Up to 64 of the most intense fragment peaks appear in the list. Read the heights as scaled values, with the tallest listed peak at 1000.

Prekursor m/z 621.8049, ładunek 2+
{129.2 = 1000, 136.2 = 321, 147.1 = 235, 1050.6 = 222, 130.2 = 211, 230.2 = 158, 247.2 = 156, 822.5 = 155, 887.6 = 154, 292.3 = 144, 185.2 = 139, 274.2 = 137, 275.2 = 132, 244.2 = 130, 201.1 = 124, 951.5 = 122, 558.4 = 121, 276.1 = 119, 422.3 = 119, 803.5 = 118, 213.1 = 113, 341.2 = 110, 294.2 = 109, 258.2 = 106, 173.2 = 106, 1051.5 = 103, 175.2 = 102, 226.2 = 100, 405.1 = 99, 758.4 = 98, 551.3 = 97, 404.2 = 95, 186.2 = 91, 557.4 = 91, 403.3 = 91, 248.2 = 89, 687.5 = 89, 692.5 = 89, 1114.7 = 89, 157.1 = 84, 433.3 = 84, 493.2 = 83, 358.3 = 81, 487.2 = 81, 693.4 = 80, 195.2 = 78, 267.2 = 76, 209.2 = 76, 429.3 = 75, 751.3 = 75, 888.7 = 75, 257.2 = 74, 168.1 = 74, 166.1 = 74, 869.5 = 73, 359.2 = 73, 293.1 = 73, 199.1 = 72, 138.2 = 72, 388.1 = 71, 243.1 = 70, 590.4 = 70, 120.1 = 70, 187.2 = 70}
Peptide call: KYEASIEQM(ox)K
Match probability: 99%
Mods: oxidation on M9 | Monoisotopic mass: 1241.5962 Da | Precursor error: -0.8 ppm | Share of listed intensity explained: 39% | Bonds covered: 8 of 9 | Measured neutral mass: 1241.595 Da | Stretches of unproven order: S5-I6
Peaks accounted for: y(1)-H2O (129.2), immonium Y (136.2), y(1) (147.1), b(2)-H2O (274.2), b(2) (292.3), y(2) (294.2), b(3)-H2O (403.3), b(3)-NH3 or y(3)-H2O (404.2), y(3) (422.3), y(4) (551.3), b(6) (692.5), y(6) (751.3), b(7)-H2O (803.5), y(7) (822.5), y(8) (951.5), y(9) (1114.7)

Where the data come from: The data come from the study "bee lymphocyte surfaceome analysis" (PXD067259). The sample derives from Apis mellifera. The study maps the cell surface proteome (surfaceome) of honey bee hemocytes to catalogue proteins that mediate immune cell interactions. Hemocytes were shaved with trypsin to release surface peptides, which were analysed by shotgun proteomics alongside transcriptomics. Recorded for this sample: material: hemocytes; extract: cell-surface tryptic shaving peptides. Digestion of the proteins employed trypsin. Mass spectrometer: Orbitrap Exploris 240. Fragmentation method: HCD. The fragment scans are low resolution (about ±0.5 m/z).